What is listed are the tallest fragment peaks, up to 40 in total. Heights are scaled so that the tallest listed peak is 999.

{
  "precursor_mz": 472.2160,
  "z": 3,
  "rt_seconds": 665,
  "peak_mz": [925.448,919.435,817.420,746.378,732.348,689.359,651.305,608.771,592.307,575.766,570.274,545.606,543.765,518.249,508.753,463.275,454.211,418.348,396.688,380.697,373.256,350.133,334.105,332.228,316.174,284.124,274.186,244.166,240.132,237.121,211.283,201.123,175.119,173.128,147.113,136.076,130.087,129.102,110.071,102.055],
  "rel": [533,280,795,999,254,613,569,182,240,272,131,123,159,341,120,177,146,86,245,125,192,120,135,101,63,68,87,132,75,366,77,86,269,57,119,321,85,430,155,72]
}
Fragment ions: y1 at 147.113, y3 at 332.228, y4 at 463.275, y5 at 592.307, y6 at 689.359, y7 at 746.378, y8 at 817.420, y11++ at 575.766, y1-H2O at 129.102, y1-NH3 at 130.087, y11-CH4SO++ at 543.765, a2 at 237.121, GPE internal at 284.124, ADM[Oxidation] internal at 334.105, YAD internal at 350.133, E immonium at 102.055, Y immonium at 136.076
Best hit: TYADM[Oxidation]AGPEMGKK 0.99
Modifications: oxidation on M5
Chemical formula: C59H95N15O21S2
Monoisotopic mass: 1413.6268 Da
Matched intensity: 54%
Backbone bonds with an ion: 8 of 12
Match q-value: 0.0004
Order not fixed by the main ion series: T1-Y2, A3-M5, G11-K12

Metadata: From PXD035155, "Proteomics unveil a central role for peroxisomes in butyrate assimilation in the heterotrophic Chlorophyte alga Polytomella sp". Biological source: Polytomella sp. SAG 198.80. Recorded for this sample: strain: SAG 198.80; material: cells; medium: HAP medium with acetate (1 gC/L); time: exponential growth phase. Digested with trypsin. Spectra from Q Exactive HF.